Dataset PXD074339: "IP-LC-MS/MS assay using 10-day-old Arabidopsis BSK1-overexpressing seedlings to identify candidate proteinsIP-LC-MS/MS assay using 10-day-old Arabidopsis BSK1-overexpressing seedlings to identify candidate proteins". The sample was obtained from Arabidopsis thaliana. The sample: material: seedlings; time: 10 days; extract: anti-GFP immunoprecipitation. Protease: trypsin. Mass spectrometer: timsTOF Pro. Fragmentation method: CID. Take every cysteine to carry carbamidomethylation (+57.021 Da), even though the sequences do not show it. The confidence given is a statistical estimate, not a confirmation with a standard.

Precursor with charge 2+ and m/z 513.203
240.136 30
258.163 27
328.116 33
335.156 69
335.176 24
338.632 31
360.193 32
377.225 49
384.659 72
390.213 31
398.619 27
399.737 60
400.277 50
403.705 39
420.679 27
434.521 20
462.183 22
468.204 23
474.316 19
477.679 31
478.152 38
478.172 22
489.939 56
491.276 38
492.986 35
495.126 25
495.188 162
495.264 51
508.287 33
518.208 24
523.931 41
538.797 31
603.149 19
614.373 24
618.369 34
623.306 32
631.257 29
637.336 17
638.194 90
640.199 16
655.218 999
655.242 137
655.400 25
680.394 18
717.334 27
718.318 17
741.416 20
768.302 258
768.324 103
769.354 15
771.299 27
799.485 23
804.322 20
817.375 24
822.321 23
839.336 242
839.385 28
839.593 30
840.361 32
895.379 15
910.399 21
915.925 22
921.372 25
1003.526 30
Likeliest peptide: DAALCCCR (99%)
Molecular formula: C37H64N14O14S3
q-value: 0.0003
Peak labels:
- y4, 655.218
- y5, 768.302
- y6, 839.336
- y3, 495.188
- y4-NH3, 638.194
- y5++, 384.659
- y2, 335.156
- y3-NH3, 478.152
- y4++, 328.116
- y6-NH3, 822.321